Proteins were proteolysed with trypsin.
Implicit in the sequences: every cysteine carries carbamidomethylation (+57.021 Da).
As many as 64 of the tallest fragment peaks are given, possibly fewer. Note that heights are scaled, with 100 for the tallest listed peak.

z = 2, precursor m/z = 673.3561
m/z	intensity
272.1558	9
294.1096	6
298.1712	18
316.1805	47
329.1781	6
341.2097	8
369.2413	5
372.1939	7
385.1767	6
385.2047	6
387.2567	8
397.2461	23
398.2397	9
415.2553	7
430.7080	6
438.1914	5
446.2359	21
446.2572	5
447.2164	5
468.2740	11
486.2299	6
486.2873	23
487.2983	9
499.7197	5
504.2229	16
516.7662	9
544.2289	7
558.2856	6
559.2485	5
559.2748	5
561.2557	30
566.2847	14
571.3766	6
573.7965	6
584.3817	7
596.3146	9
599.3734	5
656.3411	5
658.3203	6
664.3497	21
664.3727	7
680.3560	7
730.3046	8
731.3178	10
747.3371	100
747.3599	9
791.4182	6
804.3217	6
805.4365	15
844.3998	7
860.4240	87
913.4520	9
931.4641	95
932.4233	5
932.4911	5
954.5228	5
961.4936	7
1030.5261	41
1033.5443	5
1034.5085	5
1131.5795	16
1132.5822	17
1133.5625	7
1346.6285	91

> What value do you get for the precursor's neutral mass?
A neutral mass of 1344.698 Da follows from (m/z − 1.00728) × 2.

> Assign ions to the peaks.
y4 (446.2359); y5 +D (561.2557); y6 +W (747.3371); y7 +I (860.4240); y7^2 (430.7080); y8 +A (931.4641); y9 +V (1030.5261); y10 +T (1131.5795); y10^2 (566.2847); b3 +TLT (316.1805); b4 +V (415.2553); b5 +A (486.2873); b6 +I (599.3734); y5-NH3 (544.2289); y6-NH3 (730.3046); y8-H2O (913.4520); b3-H2O (298.1712); b4-H2O (397.2461); b5-H2O (468.2740); a4 (387.2567); a6 (571.3766); prec-H2O^2 (664.3497); internal AIWD (486.2299); y10+i (1132.5822)

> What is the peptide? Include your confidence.
TLTVAIWDNGQK 99%

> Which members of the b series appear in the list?
b3, b4, b5 and b6.

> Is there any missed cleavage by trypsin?
No, none.

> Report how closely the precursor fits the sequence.
Computed m/z 673.3592, giving -4.5 ppm error.

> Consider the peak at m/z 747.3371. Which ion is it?
The ion observed at m/z 747.3371 is y6. It represents the last 6 residues (WDNGQK), charge 1+.